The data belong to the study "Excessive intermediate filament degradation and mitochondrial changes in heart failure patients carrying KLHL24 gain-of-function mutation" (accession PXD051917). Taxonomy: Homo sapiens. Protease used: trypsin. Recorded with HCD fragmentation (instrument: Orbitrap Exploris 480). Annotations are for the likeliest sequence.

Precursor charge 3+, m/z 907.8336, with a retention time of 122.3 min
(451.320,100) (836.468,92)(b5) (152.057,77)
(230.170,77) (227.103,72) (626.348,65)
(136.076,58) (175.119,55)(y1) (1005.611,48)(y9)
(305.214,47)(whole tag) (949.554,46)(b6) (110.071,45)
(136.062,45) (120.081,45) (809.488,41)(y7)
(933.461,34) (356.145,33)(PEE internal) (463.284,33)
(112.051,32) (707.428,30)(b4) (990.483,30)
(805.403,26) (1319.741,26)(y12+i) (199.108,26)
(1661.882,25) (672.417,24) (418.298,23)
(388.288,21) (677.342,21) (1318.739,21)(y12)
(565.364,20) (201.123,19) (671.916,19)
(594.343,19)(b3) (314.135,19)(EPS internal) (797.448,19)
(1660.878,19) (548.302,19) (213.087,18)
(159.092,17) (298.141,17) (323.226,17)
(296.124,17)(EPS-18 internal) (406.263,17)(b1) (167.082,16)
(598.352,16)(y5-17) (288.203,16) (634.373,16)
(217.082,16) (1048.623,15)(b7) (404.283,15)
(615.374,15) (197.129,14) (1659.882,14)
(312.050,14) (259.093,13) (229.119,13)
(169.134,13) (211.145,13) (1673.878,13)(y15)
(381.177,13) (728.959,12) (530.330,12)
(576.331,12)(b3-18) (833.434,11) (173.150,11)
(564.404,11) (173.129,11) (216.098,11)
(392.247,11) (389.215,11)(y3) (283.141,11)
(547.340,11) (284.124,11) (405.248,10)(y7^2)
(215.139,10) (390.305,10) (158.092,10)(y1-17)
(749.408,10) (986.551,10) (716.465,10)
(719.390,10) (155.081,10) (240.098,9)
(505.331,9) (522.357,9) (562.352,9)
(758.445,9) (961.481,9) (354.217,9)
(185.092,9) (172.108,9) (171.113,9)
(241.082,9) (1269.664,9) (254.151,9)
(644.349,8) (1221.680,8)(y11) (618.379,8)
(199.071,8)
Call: (tmtpro)-TTSLELVPEEPSEPVPPLIVDR
Conf.: 0.99
PTMs: a TMTpro tag on the N-terminus | Chemical formula: C116[13C]7H202N26[15N]2O40 | Calculated monoisotopic mass: 2720.4809 Da | Precursor mass error: -0.7 ppm | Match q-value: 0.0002